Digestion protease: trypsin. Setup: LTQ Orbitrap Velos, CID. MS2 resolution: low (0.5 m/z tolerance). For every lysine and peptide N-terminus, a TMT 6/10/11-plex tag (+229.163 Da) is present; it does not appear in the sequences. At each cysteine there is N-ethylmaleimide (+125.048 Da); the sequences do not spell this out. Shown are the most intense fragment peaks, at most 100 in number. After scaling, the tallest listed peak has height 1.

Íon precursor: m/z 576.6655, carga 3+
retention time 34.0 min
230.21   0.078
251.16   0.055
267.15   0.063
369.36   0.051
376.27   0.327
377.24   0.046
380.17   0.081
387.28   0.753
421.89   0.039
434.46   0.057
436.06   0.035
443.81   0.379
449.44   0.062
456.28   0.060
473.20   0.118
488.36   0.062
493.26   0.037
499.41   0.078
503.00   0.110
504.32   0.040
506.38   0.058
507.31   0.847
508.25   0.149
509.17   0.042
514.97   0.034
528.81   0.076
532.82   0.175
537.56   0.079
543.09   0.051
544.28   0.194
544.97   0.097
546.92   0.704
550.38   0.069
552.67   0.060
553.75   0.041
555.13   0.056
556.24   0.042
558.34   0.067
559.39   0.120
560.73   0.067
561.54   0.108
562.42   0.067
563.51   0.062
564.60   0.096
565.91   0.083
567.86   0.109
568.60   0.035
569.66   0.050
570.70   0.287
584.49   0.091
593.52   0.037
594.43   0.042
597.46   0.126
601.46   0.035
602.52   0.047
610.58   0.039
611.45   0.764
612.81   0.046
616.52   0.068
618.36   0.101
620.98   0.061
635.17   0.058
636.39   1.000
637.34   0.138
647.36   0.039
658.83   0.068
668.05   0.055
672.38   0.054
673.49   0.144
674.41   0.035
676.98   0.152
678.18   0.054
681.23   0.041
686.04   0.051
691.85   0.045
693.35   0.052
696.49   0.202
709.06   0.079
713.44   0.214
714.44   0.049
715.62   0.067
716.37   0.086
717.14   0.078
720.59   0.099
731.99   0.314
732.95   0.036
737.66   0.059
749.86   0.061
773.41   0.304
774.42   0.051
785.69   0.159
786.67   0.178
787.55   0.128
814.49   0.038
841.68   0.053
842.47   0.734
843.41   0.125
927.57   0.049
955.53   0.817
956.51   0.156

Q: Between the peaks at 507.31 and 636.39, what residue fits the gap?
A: The difference is 129.08, which corresponds to glutamate (E), residue mass 129.04.

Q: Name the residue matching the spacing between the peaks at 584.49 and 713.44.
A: The residue mass of glutamate (E) is 129.04, which matches the gap of 128.95.

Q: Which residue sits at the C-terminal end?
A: K (lysine).

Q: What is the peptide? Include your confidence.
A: LLQEEIHEMK (99%)

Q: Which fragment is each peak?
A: y1 376.27 | y2 507.31 | y3 636.39 | y4 773.41 | y4 2+ 387.28 | y5 2+ 443.81 | y9 2+ 693.35 | b2 456.28 | b3 584.49 | b4 713.44 | b5 842.47 | b6 955.53 | b7 2+ 546.92 | b8 2+ 611.45 | b9 2+ 676.98 | y3-H2O 618.36 | b4-NH3 696.49 | parent-H2O 3+ 570.70 | y1 iso1 377.24 | y3 iso1 637.34 | b4 iso1 714.44 | y4 iso1 774.42 | b5 iso1 843.41 | b6 iso1 956.51

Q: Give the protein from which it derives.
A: Isoform 2 of Inhibitor of nuclear factor kappa-B kinase-interacting protein (Ikbip, Q9DBZ1-2), residues 118 to 127.

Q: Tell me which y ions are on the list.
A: y1, y2, y3, y4, y5 and y9.

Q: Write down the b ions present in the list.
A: b2, b3, b4, b5, b6, b7, b8 and b9.

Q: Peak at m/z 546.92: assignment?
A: The ion b7 2+ accounts for m/z 546.92: the first 7 residues (LLQEEIH), charge 2+.